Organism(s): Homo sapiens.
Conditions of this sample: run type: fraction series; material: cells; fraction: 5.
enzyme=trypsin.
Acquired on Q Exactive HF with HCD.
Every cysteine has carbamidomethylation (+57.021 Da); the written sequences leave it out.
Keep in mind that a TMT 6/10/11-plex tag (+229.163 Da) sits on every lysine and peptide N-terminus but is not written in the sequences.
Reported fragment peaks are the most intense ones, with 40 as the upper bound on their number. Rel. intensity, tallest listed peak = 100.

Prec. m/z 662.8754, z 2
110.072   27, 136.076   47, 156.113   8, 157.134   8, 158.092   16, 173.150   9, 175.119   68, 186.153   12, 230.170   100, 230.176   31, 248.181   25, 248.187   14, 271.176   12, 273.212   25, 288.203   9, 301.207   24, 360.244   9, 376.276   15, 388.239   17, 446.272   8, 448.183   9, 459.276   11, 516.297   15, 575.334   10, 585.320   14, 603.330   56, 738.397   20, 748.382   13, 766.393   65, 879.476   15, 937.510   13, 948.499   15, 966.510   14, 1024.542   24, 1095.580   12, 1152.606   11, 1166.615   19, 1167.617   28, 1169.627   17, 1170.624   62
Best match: ASAGSYISALR, probability 99%
Modified residues: only the fixed ones | Elemental formula: C55[13C]4H98N15[15N]O18 | Error: +1.0 ppm
Fragment assignments: 136.076 [imm. Y]; 158.092 [y1-NH3]; 175.119 [y1]; 230.170 [intact tag]; 271.176 [y2-NH3]; 273.212 [a1]; 288.203 [y2]; 301.207 [b1]; 360.244 [a2]; 388.239 [b2]; 446.272 [y4]; 459.276 [b3]; 516.297 [b4]; 575.334 [a5]; 585.320 [b5-H2O]; 603.330 [b5]; 738.397 [a6]; 748.382 [b6-H2O]; 766.393 [b6]; 879.476 [b7]; 937.510 [y9]; 948.499 [b8-H2O]; 966.510 [b8]; 1024.542 [y10]